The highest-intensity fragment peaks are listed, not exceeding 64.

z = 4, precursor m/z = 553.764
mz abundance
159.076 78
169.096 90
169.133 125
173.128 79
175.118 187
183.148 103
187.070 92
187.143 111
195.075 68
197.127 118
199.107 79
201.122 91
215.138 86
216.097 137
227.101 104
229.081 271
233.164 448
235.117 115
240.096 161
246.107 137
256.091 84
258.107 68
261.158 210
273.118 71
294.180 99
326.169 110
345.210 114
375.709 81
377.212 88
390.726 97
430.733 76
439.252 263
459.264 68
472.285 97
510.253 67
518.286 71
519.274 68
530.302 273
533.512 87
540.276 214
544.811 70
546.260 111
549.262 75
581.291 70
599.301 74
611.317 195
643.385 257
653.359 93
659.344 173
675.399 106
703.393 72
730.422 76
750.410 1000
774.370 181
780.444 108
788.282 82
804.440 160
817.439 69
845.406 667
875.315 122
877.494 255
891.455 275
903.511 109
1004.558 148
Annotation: y1 at 175.12; y4 at 459.26; y5 at 530.30; y6 at 643.39; y7 at 780.44; y7 2+ at 390.73; y8 at 877.49; y8 2+ at 439.25; y10 2+ at 518.29; y12 2+ at 611.32; b6-NH3 at 788.28; b7-NH3 at 875.32; precursor-H2O 4+ at 549.26
Top candidate: QM[Oxidation]ERDESVGESAPHIANIGR (fairly high)
Modified residues: oxidation on M2; Monoisotopic mass: 2211.0338 Da; Species: Sparus aurata; Order not fixed by the main ion series: Q1-V8, G9-E10, S11-A12, N17-G19

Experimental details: Origin (species): Sparus aurata. Sample details: material: skin mucus; treatment: hypoxia. Cleavage enzyme: trypsin. What were the spectra measured on? Q Exactive.